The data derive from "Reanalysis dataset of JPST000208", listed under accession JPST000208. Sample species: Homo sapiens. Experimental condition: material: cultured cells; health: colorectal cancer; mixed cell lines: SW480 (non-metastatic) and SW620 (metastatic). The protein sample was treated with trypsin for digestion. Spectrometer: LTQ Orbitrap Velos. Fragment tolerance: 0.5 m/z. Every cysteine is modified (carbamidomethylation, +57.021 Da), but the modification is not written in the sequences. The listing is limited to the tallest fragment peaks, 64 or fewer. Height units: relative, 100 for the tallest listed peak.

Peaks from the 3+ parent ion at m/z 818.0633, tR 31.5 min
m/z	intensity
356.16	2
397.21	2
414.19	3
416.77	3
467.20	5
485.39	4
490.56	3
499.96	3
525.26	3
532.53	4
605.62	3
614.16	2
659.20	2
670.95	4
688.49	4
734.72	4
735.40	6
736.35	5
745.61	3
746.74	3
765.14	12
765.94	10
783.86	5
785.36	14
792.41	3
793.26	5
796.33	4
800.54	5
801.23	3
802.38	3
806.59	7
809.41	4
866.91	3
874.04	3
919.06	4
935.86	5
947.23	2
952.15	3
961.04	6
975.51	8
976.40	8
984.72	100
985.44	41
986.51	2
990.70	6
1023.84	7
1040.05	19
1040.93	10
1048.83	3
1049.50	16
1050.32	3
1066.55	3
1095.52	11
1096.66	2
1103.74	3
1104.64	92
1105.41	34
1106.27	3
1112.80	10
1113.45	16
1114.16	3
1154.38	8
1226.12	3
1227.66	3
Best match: VKQEPGTEDEICSFSGGVKQEK, probability 0.99
Calculated mass: 2451.1588 Da
Precursor error: +3.8 ppm
From protein: E3 ubiquitin-protein ligase TRIM33 (TRIM33, Q9UPN9)
Residues whose order the peaks leave open: P5-E8, D9-E10, I11-C12, S13-G16, G17-V18, K19-K22
Interpreted peaks:
356.16	2	b3
397.21	2	unassigned
414.19	3	unassigned
416.77	3	unassigned
467.20	5	unassigned
485.39	4	b4
490.56	3	unassigned
499.96	3	unassigned
525.26	3	unassigned
532.53	4	unassigned
605.62	3	unassigned
614.16	2	unassigned
659.20	2	unassigned
670.95	4	unassigned
688.49	4	y6
734.72	4	unassigned
735.40	6	unassigned
736.35	5	unassigned
745.61	3	unassigned
746.74	3	unassigned
765.14	12	unassigned
765.94	10	unassigned
783.86	5	unassigned
785.36	14	y21^3
792.41	3	y14^2
793.26	5	unassigned
796.33	4	unassigned
800.54	5	unassigned
801.23	3	unassigned
802.38	3	unassigned
806.59	7	unassigned
809.41	4	unassigned
866.91	3	unassigned
874.04	3	unassigned
919.06	4	unassigned
935.86	5	unassigned
947.23	2	unassigned
952.15	3	unassigned
961.04	6	b18^2
975.51	8	unassigned
976.40	8	unassigned
984.72	100	y18^2
985.44	41	unassigned
986.51	2	unassigned
990.70	6	unassigned
1023.84	7	unassigned
1040.05	19	y19-H2O^2
1040.93	10	unassigned
1048.83	3	unassigned
1049.50	16	unassigned
1050.32	3	unassigned
1066.55	3	y10
1095.52	11	b10-H2O
1096.66	2	b10-H2O 13C
1103.74	3	unassigned
1104.64	92	unassigned
1105.41	34	unassigned
1106.27	3	unassigned
1112.80	10	y20^2
1113.45	16	b10
1114.16	3	unassigned
1154.38	8	unassigned
1226.12	3	unassigned
1227.66	3	unassigned